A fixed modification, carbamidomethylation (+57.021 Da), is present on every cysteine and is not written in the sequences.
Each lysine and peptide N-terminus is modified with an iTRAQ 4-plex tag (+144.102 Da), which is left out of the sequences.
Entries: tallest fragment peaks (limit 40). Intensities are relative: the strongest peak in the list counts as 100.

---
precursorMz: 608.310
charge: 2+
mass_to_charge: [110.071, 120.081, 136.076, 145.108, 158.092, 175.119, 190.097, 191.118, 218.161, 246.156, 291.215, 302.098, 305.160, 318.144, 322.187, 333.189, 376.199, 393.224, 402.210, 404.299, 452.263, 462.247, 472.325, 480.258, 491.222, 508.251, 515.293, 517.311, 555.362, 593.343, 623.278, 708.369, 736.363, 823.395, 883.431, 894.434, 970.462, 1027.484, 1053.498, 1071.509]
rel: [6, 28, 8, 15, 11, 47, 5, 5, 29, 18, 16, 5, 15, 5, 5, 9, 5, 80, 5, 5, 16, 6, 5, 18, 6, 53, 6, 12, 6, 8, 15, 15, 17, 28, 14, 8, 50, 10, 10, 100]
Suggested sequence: TSFLDDAFR
ID confidence: almost certain
PTMs: only the fixed ones
Share of listed intensity explained: 72%
Cleavages seen: 8 of 8
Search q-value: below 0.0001
Peak labels: 120.081 [immonium F]; 145.108 [intact tag]; 158.092 [y1-17]; 175.119 [y1]; 218.161 [a1]; 246.156 [b1]; 302.098 [internal DDA]; 305.160 [y2-17]; 322.187 [y2]; 333.189 [b2]; 376.199 [y3-17]; 393.224 [y3]; 452.263 [a3]; 462.247 [b3-18]; 480.258 [b3]; 491.222 [y4-17]; 508.251 [y4]; 593.343 [b4]; 623.278 [y5]; 708.369 [b5]; 736.363 [y6]; 823.395 [b6]; 883.431 [y7]; 894.434 [b7]; 970.462 [y8]

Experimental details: Species of origin: Mus musculus. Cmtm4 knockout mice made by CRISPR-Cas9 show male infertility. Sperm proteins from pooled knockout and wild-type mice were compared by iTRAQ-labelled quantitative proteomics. The sample: material: sperm; itraq mix: Cmtm4 knockout and wild type. Protease for the digest: trypsin. The measurements were made on Q Exactive.